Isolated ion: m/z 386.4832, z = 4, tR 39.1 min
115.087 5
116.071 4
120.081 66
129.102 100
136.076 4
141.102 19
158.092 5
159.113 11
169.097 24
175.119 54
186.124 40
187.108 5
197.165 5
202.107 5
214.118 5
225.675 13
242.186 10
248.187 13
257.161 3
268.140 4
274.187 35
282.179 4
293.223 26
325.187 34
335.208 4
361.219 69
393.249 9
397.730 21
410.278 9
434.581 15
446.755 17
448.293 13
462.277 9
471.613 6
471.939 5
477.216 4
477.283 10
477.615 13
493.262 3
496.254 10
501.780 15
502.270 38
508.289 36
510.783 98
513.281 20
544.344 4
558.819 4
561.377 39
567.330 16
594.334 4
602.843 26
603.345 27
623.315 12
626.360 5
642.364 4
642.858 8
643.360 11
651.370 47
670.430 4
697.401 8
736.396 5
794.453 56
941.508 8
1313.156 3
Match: LKPALQRLDFSVR
Confidence: 99%
Mods: none
Chemical formula: C70H119N21O18
Theoretical neutral mass: 1541.9042 Da
Error: -0.3 ppm
Matched intensity: 62%
Species: Homo sapiens
Measured neutral mass: 1541.904 Da
Order taken from the database: none
Peaks accounted for: Imm-F (120.081), internal PA-CO (141.102), y1-NH3 (158.092), internal SV-CO (159.113), internal PA (169.097), y1 (175.119), internal SV (187.108), b2 (242.186), y2-NH3 (257.161), y2 (274.187), internal PAL (282.179), y3 (361.219), b4-NH3 (393.249), b4 (410.278), y11³⁺ (434.581), y7²⁺ (446.755), y12³⁺ (477.283), y12³⁺ iso1 (477.615), y8-H2O²⁺ (501.780), y8-NH3²⁺ (502.270), y4 (508.289), y8²⁺ (510.783), internal QRLD (513.281), y9²⁺ (567.330), y10-NH3²⁺ (594.334), y10²⁺ (602.843), y10²⁺ iso1 (603.345), y5 (623.315), b11-H2O²⁺ (626.360), y11-H2O²⁺ (642.364), y11-NH3²⁺ (642.858), y11-NH3²⁺ iso1 (643.360), y11²⁺ (651.370), y6 (736.396)

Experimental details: The biological source of the sample is Homo sapiens. enzyme=trypsin. Fragmented by HCD.